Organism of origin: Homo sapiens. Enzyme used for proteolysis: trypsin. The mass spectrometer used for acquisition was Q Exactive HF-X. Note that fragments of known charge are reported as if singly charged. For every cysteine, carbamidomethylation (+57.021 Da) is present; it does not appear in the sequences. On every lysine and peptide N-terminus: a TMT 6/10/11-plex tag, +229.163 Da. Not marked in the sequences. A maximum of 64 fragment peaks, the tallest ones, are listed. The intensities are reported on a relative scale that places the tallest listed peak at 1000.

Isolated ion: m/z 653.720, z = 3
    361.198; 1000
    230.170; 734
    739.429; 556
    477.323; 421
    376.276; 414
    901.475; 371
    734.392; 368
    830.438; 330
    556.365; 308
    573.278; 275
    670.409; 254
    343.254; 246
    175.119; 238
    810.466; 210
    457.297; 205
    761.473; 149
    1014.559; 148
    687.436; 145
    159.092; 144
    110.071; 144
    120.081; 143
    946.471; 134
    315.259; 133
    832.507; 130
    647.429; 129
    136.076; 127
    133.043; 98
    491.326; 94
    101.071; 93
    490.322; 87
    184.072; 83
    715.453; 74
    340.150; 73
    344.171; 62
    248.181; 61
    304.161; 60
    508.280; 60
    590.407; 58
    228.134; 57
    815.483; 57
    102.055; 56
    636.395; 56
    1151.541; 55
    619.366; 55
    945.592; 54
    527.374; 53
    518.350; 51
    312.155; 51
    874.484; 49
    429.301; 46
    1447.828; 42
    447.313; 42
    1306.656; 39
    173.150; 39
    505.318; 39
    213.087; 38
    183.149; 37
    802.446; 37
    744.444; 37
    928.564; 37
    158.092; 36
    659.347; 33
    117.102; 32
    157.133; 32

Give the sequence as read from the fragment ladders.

Since the precursor at m/z 653.720 has charge 3+, its neutral mass is 1958.138 Da.

y series | from C-terminus | start H2O + H+ (19.018):
y1 376.276: +357.258 = K(+229.16)
y2 477.323: +101.047 = T
y3 590.407: +113.084 = L/I
y4 647.429: +57.022 = G
y5 761.473: +114.044 = N
y6 832.507: +71.034 = A
y7 945.592: +113.085 = L/I
Spacing between the final y ion and MH+: 1013.55 = an unread stretch

b-ion ladder, read starting at the N-terminus, from a single proton (1.007):
b(n) 457.297: +456.290 = perhaps A + R, or L/I + N, or Q + V, after taking off the terminal +229.16 (order unknown)
b(n) 556.365: +99.068 = V
b(n) 670.409: +114.044 = N
b(n) 830.438: +160.029 = C(+57.02)
b(n) 901.475: +71.037 = A
b(n) 1014.559: +113.084 = L/I

Reading, N- to C-terminus: [gap 456.290]VNCALLANGLTK (unresolved stretches are given as masses). Any L could be I.

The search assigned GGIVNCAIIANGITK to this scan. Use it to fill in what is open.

456.290 Da is (tmt)-GGI, whose residues add up to 456.290.
Total: 1958.139 Da calculated, 1958.138 Da from the precursor.

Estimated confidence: confident
Assignments: 376.28: y1+ | 477.32: y2+ | 590.41: y3+ | 647.43: y4+ | 761.47: y5+ | 832.51: y6+ | 945.59: y7+ | 457.30: b3+ | 556.37: b4+ | 670.41: b5+ | 830.44: b6+ | 901.48: b7+ | 1014.56: b8+ | 744.44: y5-NH3+ | 815.48: y6-NH3+ | 928.56: y7-NH3+ | 429.30: a3+ | 802.45: a6+ | 133.04: Imm-C(cam) | 230.17: tag ion